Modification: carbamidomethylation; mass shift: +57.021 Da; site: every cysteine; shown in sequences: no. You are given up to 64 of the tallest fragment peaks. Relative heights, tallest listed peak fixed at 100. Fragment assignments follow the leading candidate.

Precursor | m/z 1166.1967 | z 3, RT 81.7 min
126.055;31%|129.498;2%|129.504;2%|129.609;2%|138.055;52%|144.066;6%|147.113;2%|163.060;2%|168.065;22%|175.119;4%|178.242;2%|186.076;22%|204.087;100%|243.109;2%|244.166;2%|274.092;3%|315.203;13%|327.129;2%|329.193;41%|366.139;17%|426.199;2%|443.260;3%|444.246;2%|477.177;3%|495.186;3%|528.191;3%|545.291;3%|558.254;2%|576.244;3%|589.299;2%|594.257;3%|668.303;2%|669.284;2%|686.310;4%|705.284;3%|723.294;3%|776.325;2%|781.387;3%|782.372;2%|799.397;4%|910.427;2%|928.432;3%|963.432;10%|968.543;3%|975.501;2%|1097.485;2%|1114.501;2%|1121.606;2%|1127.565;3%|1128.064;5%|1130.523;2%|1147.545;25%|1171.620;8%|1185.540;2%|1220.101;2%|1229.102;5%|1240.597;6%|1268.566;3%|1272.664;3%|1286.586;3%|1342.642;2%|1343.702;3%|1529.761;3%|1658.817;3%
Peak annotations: y1 147.113, y3 315.203, y4 444.246, y5 545.291, y9 968.543, b6 558.254, b7 686.310, b8 799.397, b9 928.432, b11 1114.501, b12 1185.540, b13 1286.586, b4-H2O 327.129, b5-H2O 426.199, b7-H2O 668.303, b7-NH3 669.284, b8-H2O 781.387, b8-NH3 782.372, b9-H2O 910.427, b11-NH3 1097.485, b13-H2O 1268.566, oxonium HexNAc fragment 138.055, oxonium HexNAc fragment 144.066, oxonium HexNAc-2H2O 168.065, oxonium HexNAc-H2O 186.076, oxonium HexNAc 204.087, oxonium HexHexNAc 366.139, oxonium Hex2HexNAc 528.191, Y0(2+) 1127.565, Y1(2+) 1229.102, internal-NQ 243.109, Y0(2+) 13C 1128.064
Shortlist:
- ADGTVNQIEGEATPVNLTEPAK, glycosylated (about 1241 Da of glycan, composition uncertain), taking the precursor as the M+1 isotope peak	0.90

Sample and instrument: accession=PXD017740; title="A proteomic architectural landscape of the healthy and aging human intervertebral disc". Organism of origin: Homo sapiens. Conditions of this sample: material: intervertebral disc; extract: 4M guanidine hydrochloride extract, tryptic peptides; fraction: high pH reversed-phase fraction 2. Proteins were proteolysed with trypsin. Instrument: Orbitrap Fusion Lumos, HCD.